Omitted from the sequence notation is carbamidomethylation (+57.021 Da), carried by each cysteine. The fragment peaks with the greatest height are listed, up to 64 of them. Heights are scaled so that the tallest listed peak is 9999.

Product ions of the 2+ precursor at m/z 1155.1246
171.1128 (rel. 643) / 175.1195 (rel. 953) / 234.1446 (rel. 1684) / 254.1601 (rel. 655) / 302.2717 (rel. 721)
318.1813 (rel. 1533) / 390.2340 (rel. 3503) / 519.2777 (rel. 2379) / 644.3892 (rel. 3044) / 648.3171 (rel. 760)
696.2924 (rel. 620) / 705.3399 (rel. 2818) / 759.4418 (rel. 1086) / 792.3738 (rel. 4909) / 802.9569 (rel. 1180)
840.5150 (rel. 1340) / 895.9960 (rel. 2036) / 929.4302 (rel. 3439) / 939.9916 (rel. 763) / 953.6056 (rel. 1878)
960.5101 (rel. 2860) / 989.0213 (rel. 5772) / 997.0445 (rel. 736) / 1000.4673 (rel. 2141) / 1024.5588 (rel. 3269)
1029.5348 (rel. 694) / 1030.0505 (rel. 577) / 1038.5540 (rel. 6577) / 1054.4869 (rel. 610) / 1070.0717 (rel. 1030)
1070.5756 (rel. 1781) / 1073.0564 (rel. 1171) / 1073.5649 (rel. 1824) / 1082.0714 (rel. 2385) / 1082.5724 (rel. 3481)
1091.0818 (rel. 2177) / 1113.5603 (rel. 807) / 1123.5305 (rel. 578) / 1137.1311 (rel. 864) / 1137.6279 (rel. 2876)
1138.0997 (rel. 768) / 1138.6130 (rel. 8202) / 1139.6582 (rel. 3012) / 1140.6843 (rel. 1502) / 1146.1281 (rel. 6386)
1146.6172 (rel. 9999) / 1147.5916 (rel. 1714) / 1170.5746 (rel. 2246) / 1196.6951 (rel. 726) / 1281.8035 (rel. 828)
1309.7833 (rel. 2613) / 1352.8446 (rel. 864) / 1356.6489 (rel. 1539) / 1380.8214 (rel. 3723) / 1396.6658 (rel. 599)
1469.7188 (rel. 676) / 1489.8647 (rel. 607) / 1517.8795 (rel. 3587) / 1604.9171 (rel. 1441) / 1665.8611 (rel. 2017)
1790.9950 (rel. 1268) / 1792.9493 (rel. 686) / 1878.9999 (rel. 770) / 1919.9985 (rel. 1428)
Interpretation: AVFIGRPVLWGLAHSGEEGVSK
Posterior probability: 99%
Mods: none; Backbone bonds with an ion: 18 of 21; Protein: Glycolate Oxidase (GOX, D8LDI6); Order taken from the database: A1-V2, G5-R6, P7-V8
Peak identities: 234.1446 = y2 | 390.2340 = y4 | 519.2777 = y5 | 648.3171 = y6 | 705.3399 = y7 | 792.3738 = y8 | 929.4302 = y9 | 1000.4673 = y10 | 1113.5603 = y11 | 1170.5746 = y12 | 1356.6489 = y13 | 1469.7188 = y14 | 1665.8611 = y16 | 1878.9999 = y18 | 939.9916 = y18++ | 1070.0717 = y20++ | 171.1128 = b2 | 318.1813 = b3 | 644.3892 = b6 | 840.5150 = b8 | 953.6056 = b9 | 1139.6582 = b10 | 1196.6951 = b11 | 1309.7833 = b12 | 1380.8214 = b13 | 1517.8795 = b14 | 759.4418 = b14++ | 1604.9171 = b15 | 802.9569 = b15++ | 1790.9950 = b17 | 895.9960 = b17++ | 1919.9985 = b18 | 960.5101 = b18++ | 989.0213 = b19++ | 1038.5540 = b20++ | 1082.0714 = b21++ | 1029.5348 = b20-H2O++ | 1030.0505 = b20-NH3++ | 1073.0564 = b21-H2O++ | 1073.5649 = b21-NH3++ | 1146.1281 = p-H2O++ | 1146.6172 = p-NH3++ | 254.1601 = internal RP | 1070.5756 = y20++ 13C | 1082.5724 = b21++ 13C

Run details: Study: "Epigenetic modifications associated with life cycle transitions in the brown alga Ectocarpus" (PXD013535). Sample species: Ectocarpus siliculosus. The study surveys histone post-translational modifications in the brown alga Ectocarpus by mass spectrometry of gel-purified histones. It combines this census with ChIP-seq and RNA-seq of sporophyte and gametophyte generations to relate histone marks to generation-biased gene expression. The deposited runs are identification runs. Experimental condition: strain: Ec32; material: histones from isolated nuclei; extract: acid-extracted histones, SDS-PAGE gel band, protease digest. The peptides result from digestion with trypsin. Measured on Q Exactive HF-X (HCD).